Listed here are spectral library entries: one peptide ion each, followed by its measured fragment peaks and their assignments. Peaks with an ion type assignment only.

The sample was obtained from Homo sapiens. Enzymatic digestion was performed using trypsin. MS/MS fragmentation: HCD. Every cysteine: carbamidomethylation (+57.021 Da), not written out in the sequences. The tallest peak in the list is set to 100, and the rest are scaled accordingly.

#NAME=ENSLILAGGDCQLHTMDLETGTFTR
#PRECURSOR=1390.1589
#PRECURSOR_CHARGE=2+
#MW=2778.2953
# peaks
276.165 / 4 y2
313.115 / 23 b3-H2O
331.124 / 16 b3
423.234 / 5 y3
426.198 / 35 b4-H2O
428.250 / 4 int NSLI
444.208 / 18 b4
529.296 / 5 a5
539.283 / 20 b5-H2O
540.275 / 8 b5-NH3
557.294 / 20 b5
581.304 / 12 y5
652.363 / 6 b6-H2O
682.349 / 32 y6
723.402 / 4 b7-H2O
724.384 / 4 b7-NH3
811.390 / 13 y7
924.476 / 68 y8
1019.942 / 12 y18²⁺
1039.500 / 26 y9
1055.470 / 13 y19²⁺
1112.011 / 17 y20²⁺
1112.504 / 27 b11-H2O
1168.556 / 8 y21²⁺
1170.554 / 25 y10
1271.595 / 41 y11
1381.151 / 43 prec-H2O²⁺
1381.649 / 100 prec-NH3²⁺
1408.646 / 63 y12
1508.724 / 15 b14
1521.724 / 16 y13
1649.796 / 6 y14
1809.823 / 16 y15
1855.820 / 7 b17
1856.831 / 13 b17 isotope
2038.918 / 45 y18
2097.954 / 11 b19
2109.929 / 31 y19
2223.017 / 24 y20
Assignment confidence: very high, 99%